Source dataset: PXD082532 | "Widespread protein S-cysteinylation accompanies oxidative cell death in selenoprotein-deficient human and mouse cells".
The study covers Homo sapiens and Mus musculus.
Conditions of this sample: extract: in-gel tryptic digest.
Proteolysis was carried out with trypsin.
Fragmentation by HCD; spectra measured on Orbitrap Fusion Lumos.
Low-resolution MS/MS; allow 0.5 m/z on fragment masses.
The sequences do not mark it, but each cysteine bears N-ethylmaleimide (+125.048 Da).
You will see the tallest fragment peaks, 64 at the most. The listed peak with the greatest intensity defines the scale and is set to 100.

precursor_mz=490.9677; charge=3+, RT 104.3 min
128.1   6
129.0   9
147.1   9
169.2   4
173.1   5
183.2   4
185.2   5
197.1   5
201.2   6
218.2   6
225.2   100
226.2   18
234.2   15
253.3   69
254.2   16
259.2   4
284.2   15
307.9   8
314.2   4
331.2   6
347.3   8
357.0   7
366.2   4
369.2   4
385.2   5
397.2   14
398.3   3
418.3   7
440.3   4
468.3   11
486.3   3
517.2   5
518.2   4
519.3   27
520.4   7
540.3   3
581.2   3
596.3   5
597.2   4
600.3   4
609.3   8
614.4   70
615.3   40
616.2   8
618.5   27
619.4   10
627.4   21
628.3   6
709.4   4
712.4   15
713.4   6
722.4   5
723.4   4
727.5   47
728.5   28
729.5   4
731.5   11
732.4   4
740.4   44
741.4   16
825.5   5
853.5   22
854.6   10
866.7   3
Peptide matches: none found